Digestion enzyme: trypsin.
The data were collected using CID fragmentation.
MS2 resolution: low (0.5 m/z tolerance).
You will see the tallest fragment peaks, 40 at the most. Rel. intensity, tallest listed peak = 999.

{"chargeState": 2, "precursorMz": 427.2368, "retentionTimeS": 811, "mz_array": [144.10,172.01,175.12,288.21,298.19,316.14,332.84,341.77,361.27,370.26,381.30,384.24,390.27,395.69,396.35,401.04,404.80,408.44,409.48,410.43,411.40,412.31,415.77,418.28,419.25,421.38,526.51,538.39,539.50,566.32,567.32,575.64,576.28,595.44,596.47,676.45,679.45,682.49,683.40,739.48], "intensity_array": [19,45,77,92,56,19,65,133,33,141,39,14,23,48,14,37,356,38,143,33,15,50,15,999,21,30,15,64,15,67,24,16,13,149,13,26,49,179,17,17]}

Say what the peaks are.
precursor-18^2 (418.28); y6 (682.49); y5 (595.44); y7^2 (370.26); y6^2 (341.77); y2 (288.21); y1 (175.12); b6 (566.32); y4 (538.39); b7 (679.45); b2 (172.01); y7-18^2 (361.27); b6 M+1 (567.32); b4 (316.14); y6 M+1 (683.40); y4 M+1 (539.50); y5 M+1 (596.47)

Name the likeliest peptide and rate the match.
1. [+57.0215]-GGSGLHLR | probable

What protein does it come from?
Phosphoribosylformylglycinamidine synthase subunit PurL (purL, A6QFS7), residues 290 to 297.